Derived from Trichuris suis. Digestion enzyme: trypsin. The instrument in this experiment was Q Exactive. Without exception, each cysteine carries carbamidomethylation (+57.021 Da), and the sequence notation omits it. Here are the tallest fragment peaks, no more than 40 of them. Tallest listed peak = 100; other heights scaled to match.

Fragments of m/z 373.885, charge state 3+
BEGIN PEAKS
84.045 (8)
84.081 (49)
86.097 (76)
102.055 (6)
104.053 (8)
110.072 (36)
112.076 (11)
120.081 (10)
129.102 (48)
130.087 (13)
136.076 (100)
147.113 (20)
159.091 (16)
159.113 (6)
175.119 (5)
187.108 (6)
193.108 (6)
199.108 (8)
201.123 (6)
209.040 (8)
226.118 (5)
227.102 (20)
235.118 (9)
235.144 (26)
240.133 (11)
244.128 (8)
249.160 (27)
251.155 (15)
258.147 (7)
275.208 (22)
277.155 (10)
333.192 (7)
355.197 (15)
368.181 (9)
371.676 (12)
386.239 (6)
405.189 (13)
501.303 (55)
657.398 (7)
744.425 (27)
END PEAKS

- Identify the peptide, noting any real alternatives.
  LYVSGVPEKK
Estimated probability: 99%

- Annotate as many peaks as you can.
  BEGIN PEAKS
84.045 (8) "immonium E-18"
84.081 (49) "immonium K-17"
86.097 (76) "immonium L/I"
102.055 (6) "immonium E"
104.053 (8) "?"
110.072 (36) "?"
112.076 (11) "?"
120.081 (10) "?"
129.102 (48) "y1-18"
130.087 (13) "y1-17"
136.076 (100) "immonium Y"
147.113 (20) "y1"
159.091 (16) "?"
159.113 (6) "internal VS-28"
175.119 (5) "?"
187.108 (6) "internal VS"
193.108 (6) "?"
199.108 (8) "internal PE-28"
201.123 (6) "?"
209.040 (8) "?"
226.118 (5) "internal VSG-18"
227.102 (20) "internal PE"
235.118 (9) "?"
235.144 (26) "?"
240.133 (11) "internal EK-18"
244.128 (8) "internal VSG"
249.160 (27) "a2"
251.155 (15) "y4^2"
258.147 (7) "internal EK"
275.208 (22) "y2"
277.155 (10) "b2"
333.192 (7) "?"
355.197 (15) "internal PEK"
368.181 (9) "?"
371.676 (12) "?"
386.239 (6) "y3-18"
405.189 (13) "?"
501.303 (55) "y4"
657.398 (7) "y6"
744.425 (27) "y7"
END PEAKS

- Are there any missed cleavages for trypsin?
  No cut occurred after K9, so the count is 1.

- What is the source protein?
  Galectin (M513_04814, A0A085MAM6), residues 191 to 200.

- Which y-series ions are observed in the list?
  y1, y2, y4, y6 and y7.

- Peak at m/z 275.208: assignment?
  Ion: y2. m/z: 275.208. Corresponds to the last 2 residues (KK), charge 1+.